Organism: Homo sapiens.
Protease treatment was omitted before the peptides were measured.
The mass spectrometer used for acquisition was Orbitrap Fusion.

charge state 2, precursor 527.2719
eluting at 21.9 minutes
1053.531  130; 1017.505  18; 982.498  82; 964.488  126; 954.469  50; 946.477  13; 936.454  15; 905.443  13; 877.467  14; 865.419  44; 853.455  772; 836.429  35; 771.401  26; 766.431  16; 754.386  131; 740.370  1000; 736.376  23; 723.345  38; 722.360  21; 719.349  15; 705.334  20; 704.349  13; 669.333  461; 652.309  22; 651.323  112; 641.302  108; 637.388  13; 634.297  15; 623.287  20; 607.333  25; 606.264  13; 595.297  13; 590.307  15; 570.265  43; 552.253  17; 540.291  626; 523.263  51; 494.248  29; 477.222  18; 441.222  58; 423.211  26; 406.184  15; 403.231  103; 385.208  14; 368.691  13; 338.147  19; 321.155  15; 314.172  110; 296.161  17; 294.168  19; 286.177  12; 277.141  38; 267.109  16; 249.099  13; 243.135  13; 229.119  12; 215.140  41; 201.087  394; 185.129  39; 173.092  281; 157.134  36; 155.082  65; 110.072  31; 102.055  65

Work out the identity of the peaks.
102.055 (immonium E) | 110.072 (immonium H) | 157.134 (internal LA-CO) | 173.092 (a2) | 185.129 (internal LA) | 201.087 (b2) | 215.140 (internal EL-CO) | 229.119 (y2-H2O) | 243.135 (internal EL) | 249.099 (internal EH-H2O) | 267.109 (internal EH) | 286.177 (a3) | 294.168 (internal HR) | 296.161 (b3-H2O) | 314.172 (b3) | 338.147 (internal AEH) | 385.208 (b4) | 403.231 (y3) | 423.211 (internal EHR) | 494.248 (internal AEHR) | 523.263 (y4-NH3) | 540.291 (y4) | 552.253 (internal EHRE) | 651.323 (y5-H2O) | 652.309 (y5-NH3) | 669.333 (y5) | 722.360 (y6-H2O) | 723.345 (y6-NH3) | 740.370 (y6) | 836.429 (y7-NH3) | 853.455 (y7) | 936.454 (b8) | 964.488 (y8-H2O) | 982.498 (y8) | 1053.531 (precursor)

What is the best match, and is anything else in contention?
AELAEHREV - 0.99

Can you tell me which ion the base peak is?
What appears at m/z 740.370 is y6, namely the last 6 residues (AEHREV), charge 1+.